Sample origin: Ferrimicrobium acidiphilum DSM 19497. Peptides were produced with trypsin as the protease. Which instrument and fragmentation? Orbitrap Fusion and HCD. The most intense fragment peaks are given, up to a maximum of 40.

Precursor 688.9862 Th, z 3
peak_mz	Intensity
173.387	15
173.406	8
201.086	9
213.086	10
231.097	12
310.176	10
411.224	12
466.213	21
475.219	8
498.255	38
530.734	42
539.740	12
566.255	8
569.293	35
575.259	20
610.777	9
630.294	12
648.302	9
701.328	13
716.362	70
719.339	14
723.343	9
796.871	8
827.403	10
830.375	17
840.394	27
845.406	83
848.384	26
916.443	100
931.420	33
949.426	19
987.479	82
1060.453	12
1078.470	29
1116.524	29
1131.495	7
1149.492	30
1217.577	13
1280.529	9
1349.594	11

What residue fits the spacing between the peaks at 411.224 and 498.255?
Gap: 87.031 | Match: serine (S) | Residue mass: 87.032

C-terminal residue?
Lysine (K).

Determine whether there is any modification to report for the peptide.
Yes, modified as follows: oxidation on M4.

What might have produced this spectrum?
LAGM[+15.9949]TGTAETEAAEFASTYK, near certain, 99%

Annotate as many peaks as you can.
| m/z | ion |
|---|---|
| 201.086 | internal-AE |
| 213.086 | internal-ET-H2O |
| 231.097 | internal-ET |
| 310.176 | y2 |
| 411.224 | y3 |
| 498.255 | y4 |
| 569.293 | y5 |
| 630.294 | b7-H2O |
| 648.302 | b7 |
| 701.328 | b8-H2O |
| 716.362 | y6 |
| 719.339 | b8 |
| 830.375 | b9-H2O |
| 845.406 | y7 |
| 848.384 | b9 |
| 916.443 | y8 |
| 931.420 | b10-H2O |
| 949.426 | b10 |
| 987.479 | y9 |
| 1060.453 | b11-H2O |
| 1078.470 | b11 |
| 1116.524 | y10 |
| 1131.495 | b12-H2O |
| 1217.577 | y11 |
| 1349.594 | b14 |

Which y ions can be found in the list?
y2, y3, y4, y5, y6, y7, y8, y9, y10 and y11.

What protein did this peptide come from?
Protein translocase subunit SecA (secA, A0A0D8FVV7), residues 368 to 387.

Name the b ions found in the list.
b7, b8, b9, b10, b11 and b14.

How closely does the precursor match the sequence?
The calculated m/z equals 688.9859; accordingly, the error equals +0.5 ppm.